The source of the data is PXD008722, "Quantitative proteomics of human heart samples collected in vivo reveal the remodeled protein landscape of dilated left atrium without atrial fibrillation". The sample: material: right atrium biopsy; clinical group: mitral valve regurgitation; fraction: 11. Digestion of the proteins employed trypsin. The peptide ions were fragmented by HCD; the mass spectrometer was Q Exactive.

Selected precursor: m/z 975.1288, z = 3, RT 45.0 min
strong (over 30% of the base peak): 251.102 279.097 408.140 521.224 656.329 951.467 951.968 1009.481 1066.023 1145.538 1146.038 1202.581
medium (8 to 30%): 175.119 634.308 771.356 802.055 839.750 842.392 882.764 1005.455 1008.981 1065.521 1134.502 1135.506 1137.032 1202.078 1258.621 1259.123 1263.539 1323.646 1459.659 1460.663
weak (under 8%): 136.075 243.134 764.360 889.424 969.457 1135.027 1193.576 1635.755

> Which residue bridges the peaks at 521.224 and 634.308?
Difference 113.084, in line with leucine or isoleucine (L/I) (residue mass 113.084).

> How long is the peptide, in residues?
The peptide has 24 residues.

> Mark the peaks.
175.119,y(1)
656.329,y(5)
771.356,y(6)
842.392,y(7)
1005.455,y(8)
1134.502,y(9)
1263.539,y(10)
1459.659,y(12)
951.467,y(16)^2
1008.981,y(17)^2
1065.521,y(18)^2
1145.538,y(19)^2
1202.078,y(20)^2
1258.621,y(21)^2
279.097,b(2)
408.140,b(3)
521.224,b(4)
634.308,b(5)
1137.032,y(19)-NH3^2
1193.576,y(20)-NH3^2
251.102,a(2)
969.457,precursor-NH3^3
243.134,int EL
136.075,imm(Y)
951.968,y(16)^2 13C
1009.481,y(17)^2 13C
1066.023,y(18)^2 13C
1135.506,y(9) 13C
1146.038,y(19)^2 13C
1202.581,y(20)^2 13C
1259.123,y(21)^2 13C
1460.663,y(12) 13C

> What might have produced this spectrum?
DYELLC(cam)LDGTRKPVEEYAN(deam)C(cam)HLAR 99%

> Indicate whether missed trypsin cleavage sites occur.
1 (after R11).